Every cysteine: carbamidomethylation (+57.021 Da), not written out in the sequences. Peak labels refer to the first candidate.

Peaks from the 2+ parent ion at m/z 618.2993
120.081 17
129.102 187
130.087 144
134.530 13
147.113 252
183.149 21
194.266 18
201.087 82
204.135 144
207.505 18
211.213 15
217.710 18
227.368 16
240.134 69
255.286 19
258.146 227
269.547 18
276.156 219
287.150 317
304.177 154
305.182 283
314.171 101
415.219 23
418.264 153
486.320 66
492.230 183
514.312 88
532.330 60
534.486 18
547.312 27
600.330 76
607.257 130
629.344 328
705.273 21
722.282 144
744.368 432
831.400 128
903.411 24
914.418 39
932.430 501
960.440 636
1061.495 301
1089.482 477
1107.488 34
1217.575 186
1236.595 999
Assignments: y1 +K (147.113) | y2 +E (276.156) | y4 +SE (492.230) | y5 +D (607.257) | y6 +N[Deamidated] (722.282) | b2 +FR (304.177) | b4 +PL (514.312) | b5 +N[Deamidated] (629.344) | b6 +D (744.368) | b7 +S (831.400) | b8 +E (960.440) | b9 +E (1089.482) | y1-H2O (129.102) | y1-NH3 (130.087) | y2-H2O (258.146) | y8-H2O (914.418) | b2-NH3 (287.150) | a4 (486.320) | a9 (1061.495) | F immonium (120.081)
Peptide: FRPLN[Deamidated]DSEEK (confidence 99%)
Molecular formula: C53H82N14O20
Explained intensity: 60%
Backbone bonds with an ion: 7 of 9
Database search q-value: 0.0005
Stretches of unproven order: F1-R2, P3-L4

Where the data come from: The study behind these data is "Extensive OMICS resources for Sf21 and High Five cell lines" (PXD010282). Species in the dataset: Spodoptera frugiperda and Trichoplusia ni. Recorded for this sample: strain: High Five; material: cells; extract: tryptic peptides, high pH reversed-phase prefractionated; method: MaxQuant Andromeda peak list, HCD FTMS. Protein cleavage by trypsin. The software merged each recognised isotope cluster into one peak at charge 1.